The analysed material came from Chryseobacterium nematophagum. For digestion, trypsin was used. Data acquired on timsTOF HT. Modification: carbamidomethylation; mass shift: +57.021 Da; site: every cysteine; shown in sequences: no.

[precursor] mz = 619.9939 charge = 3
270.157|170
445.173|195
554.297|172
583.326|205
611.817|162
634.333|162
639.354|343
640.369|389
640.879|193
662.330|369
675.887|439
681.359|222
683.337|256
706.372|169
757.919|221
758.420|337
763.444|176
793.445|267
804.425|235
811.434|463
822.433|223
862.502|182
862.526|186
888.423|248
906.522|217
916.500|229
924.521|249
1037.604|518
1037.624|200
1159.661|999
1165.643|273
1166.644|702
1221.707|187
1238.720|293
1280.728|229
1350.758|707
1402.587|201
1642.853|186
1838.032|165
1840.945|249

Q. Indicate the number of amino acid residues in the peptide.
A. Length: 15 residues.

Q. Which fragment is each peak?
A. {"554.297": "y4", "683.337": "y5 +E", "811.434": "y6 +K", "924.521": "y7 +L", "1037.604": "y8 +I", "1166.644": "y9 +E", "640.369": "y10²⁺ +I", "1350.758": "y11 +A", "675.887": "y11²⁺", "1642.853": "y13 +EY"}

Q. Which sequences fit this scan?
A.
1) TNEYAIEILKEYFPK, probability 99%